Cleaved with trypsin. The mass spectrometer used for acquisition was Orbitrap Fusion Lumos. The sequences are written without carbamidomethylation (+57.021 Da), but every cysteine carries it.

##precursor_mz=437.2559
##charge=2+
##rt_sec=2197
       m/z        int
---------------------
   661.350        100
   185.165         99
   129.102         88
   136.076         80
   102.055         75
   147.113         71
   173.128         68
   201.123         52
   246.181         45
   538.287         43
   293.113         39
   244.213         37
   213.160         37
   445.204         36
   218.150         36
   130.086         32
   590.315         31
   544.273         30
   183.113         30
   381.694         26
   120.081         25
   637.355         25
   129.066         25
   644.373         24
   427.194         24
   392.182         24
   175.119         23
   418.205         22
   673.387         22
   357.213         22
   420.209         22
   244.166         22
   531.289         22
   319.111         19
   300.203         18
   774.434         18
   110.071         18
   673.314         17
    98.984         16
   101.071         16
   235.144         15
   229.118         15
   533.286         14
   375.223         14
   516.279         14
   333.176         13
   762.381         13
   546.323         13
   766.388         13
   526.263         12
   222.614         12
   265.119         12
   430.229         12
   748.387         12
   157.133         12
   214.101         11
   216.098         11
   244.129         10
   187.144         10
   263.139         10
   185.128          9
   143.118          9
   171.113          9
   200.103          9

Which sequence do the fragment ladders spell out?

Neutral precursor mass: 872.497 Da, from m/z 437.2559 at charge 2+.

From the C-terminus, the y series, with water plus one proton (19.018) as its origin:
y1 147.113: +128.095 = K
y2 218.150: +71.037 = A
y3 333.176: +115.026 = D
y4 420.209: +87.033 = S
y6 590.315: +170.106 = a gap (could be A + V, or G + L/I, in either order)
y7 661.350: +71.035 = A
y8 774.434: +113.084 = L/I
Intact peptide (MH+) less the final y ion: 99.07 = V

Together the steps give VLA<gap 170.106>SDAK, with each open stretch written as its mass. Leu and Ile weigh the same, so both are written L.

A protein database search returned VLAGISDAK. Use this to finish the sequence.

170.106 Da is GI, whose residues add up to 170.106.
Calculated mass 872.497 Da; observed 872.497 Da.

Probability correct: 0.99
Matched peaks: {"y1": 147.11, "y2": 218.15, "y3": 333.18, "y4": 420.21, "y6": 590.32, "y7": 661.35, "y8": 774.43, "b2": 213.16, "y1-H2O": 129.10, "y1-NH3": 130.09, "y2-NH3": 201.12, "a2": 185.17}
Probably mixed in: KDGGSVEVYEVK [z=3] - b2 244.13, y2 246.18, y3 375.22, b5 445.20, y4 538.29, b6 544.27, y5 637.36, b7 673.31